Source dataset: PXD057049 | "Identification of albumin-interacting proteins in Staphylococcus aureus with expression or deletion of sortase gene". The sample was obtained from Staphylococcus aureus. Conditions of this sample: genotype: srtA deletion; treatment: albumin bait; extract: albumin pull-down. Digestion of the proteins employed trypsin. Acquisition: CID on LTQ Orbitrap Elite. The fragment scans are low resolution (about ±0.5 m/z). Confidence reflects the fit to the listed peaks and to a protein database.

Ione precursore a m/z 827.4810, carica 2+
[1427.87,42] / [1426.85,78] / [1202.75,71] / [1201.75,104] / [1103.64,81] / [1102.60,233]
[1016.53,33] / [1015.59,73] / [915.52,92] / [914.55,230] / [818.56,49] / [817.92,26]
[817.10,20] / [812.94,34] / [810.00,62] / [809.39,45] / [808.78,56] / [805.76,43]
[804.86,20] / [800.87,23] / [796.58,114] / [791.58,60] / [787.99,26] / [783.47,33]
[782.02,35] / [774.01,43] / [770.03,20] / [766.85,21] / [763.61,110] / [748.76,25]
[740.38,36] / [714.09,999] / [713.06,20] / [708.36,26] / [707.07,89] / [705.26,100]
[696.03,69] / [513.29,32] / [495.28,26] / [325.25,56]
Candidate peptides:
  KVPQVSTPTLVE(me)VSR (prob. 75%)
Fragment assignments:
[1427.87,42] "y13 M+1" / [1426.85,78] "y13" / [1202.75,71] "y11 M+1" / [1201.75,104] "y11" / [1103.64,81] "y10 M+1" / [1102.60,233] "y10"
[1016.53,33] "y9 M+1" / [1015.59,73] "y9" / [915.52,92] "y8 M+1" / [914.55,230] "y8" / [818.56,49] "parent-H2O 2+" / [817.92,26] "?"
[817.10,20] "?" / [812.94,34] "?" / [810.00,62] "?" / [809.39,45] "?" / [808.78,56] "?" / [805.76,43] "?"
[804.86,20] "?" / [800.87,23] "?" / [796.58,114] "?" / [791.58,60] "?" / [787.99,26] "?" / [783.47,33] "?"
[782.02,35] "?" / [774.01,43] "?" / [770.03,20] "?" / [766.85,21] "?" / [763.61,110] "y14 2+" / [748.76,25] "?"
[740.38,36] "b7" / [714.09,999] "y13 2+" / [713.06,20] "?" / [708.36,26] "?" / [707.07,89] "?" / [705.26,100] "?"
[696.03,69] "?" / [513.29,32] "?" / [495.28,26] "?" / [325.25,56] "b3"